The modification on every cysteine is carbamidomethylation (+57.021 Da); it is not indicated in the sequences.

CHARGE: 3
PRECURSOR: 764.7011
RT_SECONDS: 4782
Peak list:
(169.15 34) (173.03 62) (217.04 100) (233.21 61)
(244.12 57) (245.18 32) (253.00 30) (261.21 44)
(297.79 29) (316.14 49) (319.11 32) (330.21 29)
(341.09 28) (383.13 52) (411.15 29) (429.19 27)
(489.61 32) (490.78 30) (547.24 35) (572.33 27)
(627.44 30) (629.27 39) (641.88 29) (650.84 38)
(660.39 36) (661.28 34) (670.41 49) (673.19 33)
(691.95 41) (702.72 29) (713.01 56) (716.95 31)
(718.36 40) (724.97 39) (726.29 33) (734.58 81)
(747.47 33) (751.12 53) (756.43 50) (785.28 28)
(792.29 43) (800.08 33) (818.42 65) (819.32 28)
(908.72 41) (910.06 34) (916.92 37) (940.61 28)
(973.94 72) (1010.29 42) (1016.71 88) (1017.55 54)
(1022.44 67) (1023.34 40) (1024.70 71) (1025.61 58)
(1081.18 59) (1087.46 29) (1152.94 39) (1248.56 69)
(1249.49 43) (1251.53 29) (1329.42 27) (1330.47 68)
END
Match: M(+15.99)LSEMAIHDPEGFSALVETAK, probability 0.50; alternatively MLSEM(+15.99)AIHDPEGFSALVETAK, probability 0.40
The fragments leave the site open.
Protein match: Large ribosomal subunit protein bL20 (rplT, D6GPX6) | Protein's organism: Filifactor alocis
What each peak is, assuming the first:
- b(2), 261.21
- y(3), 319.11
- y(5), 547.24
- y(6), 660.39
- y(14)++, 751.12
- b(7), 792.29
- y(8), 818.42
- y(8) isotope, 819.32
- y(17)++, 908.72
- y(19)++, 1016.71
- y(10), 1022.44
- y(10) isotope, 1023.34
- y(12), 1248.56
- y(12) isotope, 1249.49

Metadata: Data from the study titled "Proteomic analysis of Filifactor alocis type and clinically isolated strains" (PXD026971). Organism: Filifactor alocis. Experimental condition: material: cells; medium: fastidious anaerobe agar; time: 3 days; extract: tryptic digest (PreOmics iST). The digesting enzyme was trypsin. Acquired on Orbitrap Fusion with HCD. Fragments were measured at unit resolution, so match them within 0.5 m/z.